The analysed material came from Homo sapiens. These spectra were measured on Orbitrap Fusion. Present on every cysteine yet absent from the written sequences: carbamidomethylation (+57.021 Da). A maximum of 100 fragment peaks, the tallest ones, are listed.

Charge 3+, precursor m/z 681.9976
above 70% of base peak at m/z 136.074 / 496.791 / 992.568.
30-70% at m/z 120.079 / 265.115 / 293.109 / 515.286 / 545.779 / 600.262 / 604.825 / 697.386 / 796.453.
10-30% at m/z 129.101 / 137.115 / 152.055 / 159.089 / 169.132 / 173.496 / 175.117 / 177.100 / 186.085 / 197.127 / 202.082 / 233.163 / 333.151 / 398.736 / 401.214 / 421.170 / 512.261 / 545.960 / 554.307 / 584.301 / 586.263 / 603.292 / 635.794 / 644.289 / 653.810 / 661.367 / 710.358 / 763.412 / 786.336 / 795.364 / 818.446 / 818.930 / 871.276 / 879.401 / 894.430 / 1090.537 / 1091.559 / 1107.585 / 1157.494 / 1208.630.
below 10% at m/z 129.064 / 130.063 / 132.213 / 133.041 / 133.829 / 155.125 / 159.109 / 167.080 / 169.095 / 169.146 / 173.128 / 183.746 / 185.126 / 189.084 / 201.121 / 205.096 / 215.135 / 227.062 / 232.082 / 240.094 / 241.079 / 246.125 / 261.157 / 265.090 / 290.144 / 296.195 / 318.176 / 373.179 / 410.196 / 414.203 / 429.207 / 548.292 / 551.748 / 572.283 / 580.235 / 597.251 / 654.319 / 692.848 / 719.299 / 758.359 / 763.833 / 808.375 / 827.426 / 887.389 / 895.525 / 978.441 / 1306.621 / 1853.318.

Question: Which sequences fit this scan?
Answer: {"YEQGFITDPVVLS[Phospho]PKDR": "secure"}

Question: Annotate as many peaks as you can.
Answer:
mz,ion
120.079,imm F
136.074,imm Y
169.132,PV-CO internal
175.117,y1
177.100,GF-CO internal
186.085,QG internal
197.127,PV internal
205.096,GF internal
215.135,IT internal
233.163,FI-CO internal
261.157,FI internal
265.115,a2
290.144,y2
293.109,b2
296.195,PVV internal
318.176,GFI internal
333.151,QGF internal
398.736,y7-H3PO4++
421.170,b3
496.791,y9-H3PO4++
515.286,y4
545.779,y9++
554.307,y10-H3PO4++
584.301,y5-H3PO4
603.292,y10++
604.825,y11-H3PO4++
653.810,y11++
654.319,y11++ isotope
661.367,y12-H3PO4++
697.386,y6-H3PO4
710.358,y12++
763.412,y14-H3PO4++
795.364,y6
796.453,y7-H3PO4
894.430,y7
895.525,y8-H3PO4
992.568,y9-H3PO4
1306.621,y11

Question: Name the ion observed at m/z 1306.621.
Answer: At m/z 1306.621: y11, corresponding to the last 11 residues (TDPVVLSPKDR), charge 1+.

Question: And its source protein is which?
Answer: Inosine-5'-monophosphate dehydrogenase 2 (IMPDH2, P12268), residues 110 to 126.

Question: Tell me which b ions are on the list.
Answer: b2 and b3.